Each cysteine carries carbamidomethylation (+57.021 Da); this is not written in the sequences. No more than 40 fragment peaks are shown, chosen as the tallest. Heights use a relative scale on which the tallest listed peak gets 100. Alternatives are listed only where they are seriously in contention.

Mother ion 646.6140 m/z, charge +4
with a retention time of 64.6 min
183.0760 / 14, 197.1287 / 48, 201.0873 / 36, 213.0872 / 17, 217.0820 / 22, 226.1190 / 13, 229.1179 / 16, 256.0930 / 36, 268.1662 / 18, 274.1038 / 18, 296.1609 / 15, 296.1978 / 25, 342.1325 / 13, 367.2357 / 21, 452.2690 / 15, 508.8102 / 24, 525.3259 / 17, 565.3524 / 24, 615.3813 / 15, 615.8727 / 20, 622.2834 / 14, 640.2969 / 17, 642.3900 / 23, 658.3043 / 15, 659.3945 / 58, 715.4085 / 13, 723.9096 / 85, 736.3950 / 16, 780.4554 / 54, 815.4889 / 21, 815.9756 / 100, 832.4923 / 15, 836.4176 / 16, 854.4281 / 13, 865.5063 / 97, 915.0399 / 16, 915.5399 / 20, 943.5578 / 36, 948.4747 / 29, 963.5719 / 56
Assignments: y4 525.33, y7 +HGL 832.49, y8^2+ +A 452.27, y9^2+ +I 508.81, y10^2+ +I 565.35, y11^2+ +T 615.87, y12^2+ +S 659.39, y13^2+ +E 723.91, y14^2+ +L 780.46, y15^2+ +A 815.98, y16^2+ +V 865.51, y17^2+ +V 915.04, y18^2+ +P 963.57, b2 +EA 201.09, b7 658.30, b9 +PV 854.43, y13-17^2+ 715.41, b2-18 183.08, b3-18 296.16, b7-18 640.30, b9-18 836.42, int. PV 197.13, int. DT 217.08, int. GAP 226.12, int. LD 229.12, int. DTG-18 256.09, int. APV 268.17, int. DTG 274.10, int. PVV 296.20, int. APVV 367.24, y17^2+ 13C 915.54
Putative peptide: EALDTGAPVVALESTIIAHGLPRPR
Assignment confidence: 0.99
Mods: none; Molecular formula: C114H191N33O35; Calculated monoisotopic mass: 2582.4180 Da; Matched intensity: 84%

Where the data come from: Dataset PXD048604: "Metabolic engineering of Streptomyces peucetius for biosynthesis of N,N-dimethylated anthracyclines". The sample under study is from Streptomyces peucetius subsp. caesius. Digestion enzyme: trypsin. Instrument: Q Exactive HF (fragmentation by HCD).